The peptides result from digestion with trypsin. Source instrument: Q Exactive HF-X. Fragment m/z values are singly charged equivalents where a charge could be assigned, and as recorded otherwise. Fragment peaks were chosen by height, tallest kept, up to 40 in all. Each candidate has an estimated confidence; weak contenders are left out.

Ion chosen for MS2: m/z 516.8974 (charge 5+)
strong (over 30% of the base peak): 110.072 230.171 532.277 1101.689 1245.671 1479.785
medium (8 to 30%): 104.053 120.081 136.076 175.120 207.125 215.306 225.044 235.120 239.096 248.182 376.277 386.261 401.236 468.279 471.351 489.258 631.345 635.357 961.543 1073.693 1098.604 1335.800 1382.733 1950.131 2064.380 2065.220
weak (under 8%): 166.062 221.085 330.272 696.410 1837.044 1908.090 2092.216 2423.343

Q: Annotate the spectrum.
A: 175.120 [y1]; 489.258 [y3]; 961.543 [y5]; 1098.604 [y6]; 1245.671 [y7]; 1382.733 [y8]; 1479.785 [y9]; 1837.044 [y10]; 1950.131 [y11]; 401.236 [b2]; 532.277 [b3]; 631.345 [b4]; 1101.689 [b6]; 1335.800 [b8]; 2092.216 [b12]; 1073.693 [a6]; 207.125 [internal PH-CO]; 235.120 [internal PH]; 471.351 [internal LK[+229.1629]]; 104.053 [immonium M]; 110.072 [immonium H]; 120.081 [immonium F]; 230.171 [cleaved tag]

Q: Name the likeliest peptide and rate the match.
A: [+229.1629]-NGMVLK[+229.1629]PHFHK[+229.1629]DWQR (confidence 99%)

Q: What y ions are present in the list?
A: y1, y3, y5, y6, y7, y8, y9, y10 and y11.

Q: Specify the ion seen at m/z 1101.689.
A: The peak at m/z 1101.689 is the ion b6, which here means the first 6 residues (NGMVLK), charge 1+.

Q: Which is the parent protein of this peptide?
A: Large ribosomal subunit protein eL13 (RPL13, P26373), residues 6 to 20.

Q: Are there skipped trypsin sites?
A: Missed cleavage count: 1; located after K11.